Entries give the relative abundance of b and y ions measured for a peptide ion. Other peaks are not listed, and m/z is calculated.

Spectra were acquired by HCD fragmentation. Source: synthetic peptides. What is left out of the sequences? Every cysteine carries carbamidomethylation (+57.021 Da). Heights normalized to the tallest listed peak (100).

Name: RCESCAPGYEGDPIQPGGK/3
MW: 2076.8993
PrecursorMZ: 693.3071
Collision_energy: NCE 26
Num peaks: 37
147.113 1 y1
204.134 1 y2
261.156 2 y3
348.706 22 y7²⁺
358.208 74 y4
382.644 3 b6²⁺
406.219 2 y8²⁺
431.171 3 b7²⁺
446.182 3 b3
459.681 8 b8²⁺
486.267 8 y5
533.214 2 b4
541.213 14 b9²⁺
580.783 2 y11²⁺
599.351 2 y6
605.734 6 b10²⁺
634.245 2 b11²⁺
657.820 47 y13²⁺
691.759 3 b12²⁺
693.244 5 b5
693.338 29 y14²⁺
696.404 51 y7
740.285 5 b13²⁺
764.281 100 b6
796.827 3 b14²⁺
811.431 9 y8
860.856 6 b15²⁺
868.452 38 y9
918.356 25 b8
997.495 20 y10
1081.419 12 b9
1160.558 3 y11
1210.462 4 b10
1217.580 5 y12
1267.483 2 b11
1314.632 8 y13
1382.510 12 b12

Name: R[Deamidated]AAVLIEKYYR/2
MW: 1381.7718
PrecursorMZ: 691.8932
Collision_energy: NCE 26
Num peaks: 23
175.119 10 y1
229.130 24 b2
300.167 35 b3
338.182 10 y2
399.235 27 b4
436.237 3 y6²⁺
492.779 12 y7²⁺
501.246 21 y3
512.319 6 b5
542.313 15 y8²⁺
577.832 43 y9²⁺
613.351 100 y10²⁺
625.403 1 b6
629.341 27 y4
754.446 2 b7
758.383 48 y5
871.467 60 y6
984.551 92 y7
1045.604 2 b9
1083.620 31 y8
1154.657 39 y9
1208.667 2 b10
1225.694 10 y10

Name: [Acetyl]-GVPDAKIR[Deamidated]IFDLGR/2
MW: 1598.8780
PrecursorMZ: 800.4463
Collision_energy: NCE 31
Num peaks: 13
175.119 9 y1
199.108 6 b2
232.140 8 y2
345.224 82 y3
460.251 12 y4
595.356 39 y10²⁺
607.320 30 y5
701.396 100 y12²⁺
720.404 62 y6
723.404 31 b7
877.489 36 y7
990.573 32 y8
1118.668 10 y9

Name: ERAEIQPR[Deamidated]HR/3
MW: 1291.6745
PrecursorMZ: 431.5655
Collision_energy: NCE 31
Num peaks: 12
156.593 6 y2²⁺
175.119 21 y1
243.619 1 b4²⁺
283.662 9 y4²⁺
312.178 30 y2
357.188 5 b3
469.263 2 y3
486.231 100 b4
566.316 54 y4
599.315 60 b5
694.374 2 y5
727.373 19 b6